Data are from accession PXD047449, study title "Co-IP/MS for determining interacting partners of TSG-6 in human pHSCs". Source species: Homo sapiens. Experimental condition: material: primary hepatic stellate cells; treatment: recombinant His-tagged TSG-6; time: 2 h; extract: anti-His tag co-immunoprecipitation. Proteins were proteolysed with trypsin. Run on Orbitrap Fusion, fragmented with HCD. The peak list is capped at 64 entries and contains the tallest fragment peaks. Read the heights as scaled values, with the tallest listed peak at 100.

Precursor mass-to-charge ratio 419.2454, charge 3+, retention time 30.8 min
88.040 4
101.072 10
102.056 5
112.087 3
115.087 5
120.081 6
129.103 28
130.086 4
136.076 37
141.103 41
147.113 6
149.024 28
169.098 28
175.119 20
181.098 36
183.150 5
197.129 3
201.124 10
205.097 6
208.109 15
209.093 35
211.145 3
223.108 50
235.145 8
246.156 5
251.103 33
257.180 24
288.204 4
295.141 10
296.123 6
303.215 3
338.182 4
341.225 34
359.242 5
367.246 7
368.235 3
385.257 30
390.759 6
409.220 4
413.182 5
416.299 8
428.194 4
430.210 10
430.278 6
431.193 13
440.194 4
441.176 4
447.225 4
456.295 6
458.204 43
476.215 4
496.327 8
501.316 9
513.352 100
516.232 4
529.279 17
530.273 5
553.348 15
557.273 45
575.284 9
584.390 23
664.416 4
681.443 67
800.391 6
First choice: QPSYVPAPLRK (0.99)
Formula: C58H94N16O15
Calculated monoisotopic mass: 1254.7085 Da
Precursor mass error: +4.7 ppm
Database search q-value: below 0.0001
Interpreted peaks:
a1	101.07
immonium R-NH3	112.09
y1-H2O	129.10
y1-NH3	130.09
immonium Y	136.08
internal PA-CO	141.10
y1	147.11
internal PA	169.10
internal PL-CO	183.15
internal VP	197.13
b2-H2O	208.11
b2-NH3	209.09
internal PL	211.15
internal SY-CO	223.11
internal SY	251.10
y4++	257.18
b3-H2O	295.14
b3-NH3	296.12
y2	303.22
y6++	341.23
internal PLR	367.25
y7++	390.76
y3	416.30
internal PSYV	447.23
b4-H2O	458.20
b4	476.22
y4-NH3	496.33
y4	513.35
b5-H2O	557.27
b5	575.28
y5	584.39
y6-NH3	664.42
y6	681.44